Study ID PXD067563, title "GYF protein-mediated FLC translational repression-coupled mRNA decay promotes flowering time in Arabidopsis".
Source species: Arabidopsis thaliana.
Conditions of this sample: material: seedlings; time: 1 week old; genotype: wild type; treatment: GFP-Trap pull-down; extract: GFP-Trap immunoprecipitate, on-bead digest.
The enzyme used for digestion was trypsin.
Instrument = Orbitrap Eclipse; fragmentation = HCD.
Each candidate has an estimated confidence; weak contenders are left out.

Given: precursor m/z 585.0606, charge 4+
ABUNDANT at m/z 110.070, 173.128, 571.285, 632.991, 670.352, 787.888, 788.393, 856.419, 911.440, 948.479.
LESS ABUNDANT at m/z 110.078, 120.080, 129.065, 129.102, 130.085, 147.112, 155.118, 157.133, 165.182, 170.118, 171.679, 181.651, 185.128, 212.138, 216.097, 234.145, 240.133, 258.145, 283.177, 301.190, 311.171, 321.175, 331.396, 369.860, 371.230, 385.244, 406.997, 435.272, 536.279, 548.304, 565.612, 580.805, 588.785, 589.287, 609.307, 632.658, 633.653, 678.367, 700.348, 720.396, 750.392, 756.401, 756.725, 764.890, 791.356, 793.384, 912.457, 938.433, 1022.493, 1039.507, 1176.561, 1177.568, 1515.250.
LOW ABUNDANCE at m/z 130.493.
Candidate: AGSLIAIHGDLIHQSFENLSSK (99%)
Share of listed intensity explained: 67% | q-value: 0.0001 | Observed mass: 2336.213 Da
Assignments: 110.070 = imm H, 120.080 = imm F, 129.065 = b2, 129.102 = y1-H2O, 130.085 = y1-NH3, 147.112 = y1, 157.133 = int. IA-CO, 185.128 = int. IA, 216.097 = b3, 234.145 = y2, 240.133 = int. GSL-H2O, 258.145 = int. GSL, 311.171 = b4-H2O, 321.175 = y3, 371.230 = int. GSLI, 385.244 = int. SLIA, 435.272 = int. IAIH, 548.304 = y5, 571.285 = y15+++, 580.805 = prec-NH3++++, 588.785 = y10++, 589.287 = y10++ iso1, 632.658 = y17+++, 632.991 = y17+++ iso1, 670.352 = y18+++, 787.888 = y14++, 788.393 = y14++ iso1, 856.419 = y15++, 911.440 = y8, 948.479 = y17++, 1039.507 = y9, 1176.561 = y10, 1177.568 = y10 iso1